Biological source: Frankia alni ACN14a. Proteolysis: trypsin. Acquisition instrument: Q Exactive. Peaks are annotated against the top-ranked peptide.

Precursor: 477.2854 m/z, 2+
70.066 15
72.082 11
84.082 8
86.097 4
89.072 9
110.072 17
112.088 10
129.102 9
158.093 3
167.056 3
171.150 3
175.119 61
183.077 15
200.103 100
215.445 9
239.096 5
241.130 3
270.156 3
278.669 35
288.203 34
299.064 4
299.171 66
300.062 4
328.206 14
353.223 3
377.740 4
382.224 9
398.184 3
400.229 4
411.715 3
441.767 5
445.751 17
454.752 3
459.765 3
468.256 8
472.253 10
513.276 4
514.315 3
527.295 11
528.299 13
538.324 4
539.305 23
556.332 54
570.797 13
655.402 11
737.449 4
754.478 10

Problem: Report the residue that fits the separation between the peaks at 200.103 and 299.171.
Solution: The interval measures 99.068 and matches valine (V), residue mass 99.068.

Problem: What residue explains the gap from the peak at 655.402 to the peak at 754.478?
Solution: The residue mass of valine (V) is 99.068, which matches the gap of 99.076.

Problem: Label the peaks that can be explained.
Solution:
* 175.119 = y1 +R
* 556.332 = y5
* 278.669 = y5(2+)
* 655.402 = y6 +V
* 328.206 = y6(2+)
* 754.478 = y7 +V
* 377.740 = y7(2+)
* 441.767 = y8(2+) +Q
* 200.103 = b2 +AQ
* 299.171 = b3 +V
* 158.093 = y1-17
* 539.305 = y5-17
* 270.156 = y5-17(2+)
* 737.449 = y7-17
* 183.077 = b2-17
* 70.066 = immonium P
* 72.082 = immonium V
* 112.088 = immonium R-17

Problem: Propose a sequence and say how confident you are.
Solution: AQVVPAGRR (99%)

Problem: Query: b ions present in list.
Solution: b2 and b3.

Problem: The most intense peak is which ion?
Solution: The peak at m/z 200.103 is the ion b2, which here means the first 2 residues (AQ), charge 1+.

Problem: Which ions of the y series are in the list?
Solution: y1, y5, y6, y7 and y8.

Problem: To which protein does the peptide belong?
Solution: Phosphoribosylglycinamide formyltransferase (purN, Q0RRJ5), residues 190 to 198.